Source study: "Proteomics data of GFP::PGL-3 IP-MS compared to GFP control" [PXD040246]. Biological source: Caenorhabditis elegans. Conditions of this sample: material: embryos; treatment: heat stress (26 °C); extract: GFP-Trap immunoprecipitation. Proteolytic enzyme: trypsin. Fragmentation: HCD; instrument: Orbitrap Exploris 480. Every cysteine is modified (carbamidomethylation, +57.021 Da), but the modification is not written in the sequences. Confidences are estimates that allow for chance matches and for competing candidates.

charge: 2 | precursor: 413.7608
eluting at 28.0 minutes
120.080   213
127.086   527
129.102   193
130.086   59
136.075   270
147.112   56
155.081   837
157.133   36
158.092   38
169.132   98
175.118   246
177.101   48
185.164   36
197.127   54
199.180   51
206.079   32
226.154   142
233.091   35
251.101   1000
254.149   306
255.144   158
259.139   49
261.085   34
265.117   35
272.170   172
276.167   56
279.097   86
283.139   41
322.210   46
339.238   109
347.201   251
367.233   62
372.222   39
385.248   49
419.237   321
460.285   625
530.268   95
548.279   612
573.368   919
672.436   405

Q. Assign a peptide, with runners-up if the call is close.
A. GPVLLATR
Confidence: 0.99
Close rivals: none

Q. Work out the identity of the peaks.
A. {"127.086": "a2", "155.081": "b2", "158.092": "y1-NH3", "169.132": "int PV-CO", "175.118": "y1", "197.127": "int PV", "226.154": "a3", "254.149": "b3", "259.139": "y2-NH3", "276.167": "y2", "339.238": "a4", "347.201": "y3", "367.233": "b4", "385.248": "y7^2", "460.285": "y4", "573.368": "y5", "672.436": "y6"}

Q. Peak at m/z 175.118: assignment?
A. The peak at m/z 175.118 belongs to y1, i.e. the last residue (R), charge 1+.

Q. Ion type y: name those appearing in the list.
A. y1, y2, y3, y4, y5, y6 and y7.

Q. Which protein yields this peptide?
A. S phase cyclin A-associated protein in the endoplasmic reticulum N-terminal domain-containing protein (scpr-1, G5EGE8), residues 1110 to 1117.

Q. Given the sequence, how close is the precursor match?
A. The m/z calculates to 413.7609, so the error is -0.2 ppm.